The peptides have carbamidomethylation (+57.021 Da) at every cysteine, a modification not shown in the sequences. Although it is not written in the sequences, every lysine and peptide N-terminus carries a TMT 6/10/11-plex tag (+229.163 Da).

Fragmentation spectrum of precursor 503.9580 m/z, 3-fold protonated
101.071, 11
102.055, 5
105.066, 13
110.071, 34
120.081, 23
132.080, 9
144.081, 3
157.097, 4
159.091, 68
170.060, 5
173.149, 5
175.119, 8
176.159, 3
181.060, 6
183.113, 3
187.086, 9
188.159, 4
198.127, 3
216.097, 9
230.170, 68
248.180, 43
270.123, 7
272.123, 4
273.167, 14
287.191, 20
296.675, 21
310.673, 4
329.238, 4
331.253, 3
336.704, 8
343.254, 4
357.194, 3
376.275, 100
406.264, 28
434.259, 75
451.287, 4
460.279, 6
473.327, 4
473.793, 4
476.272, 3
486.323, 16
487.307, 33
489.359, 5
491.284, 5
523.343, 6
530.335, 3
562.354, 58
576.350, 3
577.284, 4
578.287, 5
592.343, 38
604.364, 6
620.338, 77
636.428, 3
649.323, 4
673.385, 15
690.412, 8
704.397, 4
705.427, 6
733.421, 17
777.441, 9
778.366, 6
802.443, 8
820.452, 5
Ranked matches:
1. GFWLSQWK 99%
Formula: C69[13C]8H110N14[15N]2O15
Error: -1.6 ppm
Share of listed intensity explained: 66%
From protein: Enoyl-[acyl-carrier-protein] reductase, mitochondrial (Mecr, Q9DCS3)
Residues: 309-316
Protein's organism: Mus musculus
Residues whose order the peaks leave open: none
Fragment matches:
mz,ion
376.275,y1
562.354,y2
690.412,y3
777.441,y4
287.191,b1
434.259,b2
620.338,b3
733.421,b4
820.452,b5
273.167,y2-NH3²⁺
673.385,y3-NH3
802.443,b5-H2O
406.264,a2
592.343,a3
705.427,a4
216.097,internal SQ
101.071,imm. Q
120.081,imm. F
159.091,imm. W
230.170,cleaved tag

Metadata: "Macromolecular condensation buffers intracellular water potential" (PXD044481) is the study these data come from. Species sampled: Mus musculus. Recorded for this sample: material: primary lung fibroblasts; tmt channels: control, hypoosmotic, hyperosmotic, low temperature, high temperature (duplicates) mixed in one run. Protein cleavage by trypsin. Instrument and fragmentation method: Q Exactive, HCD.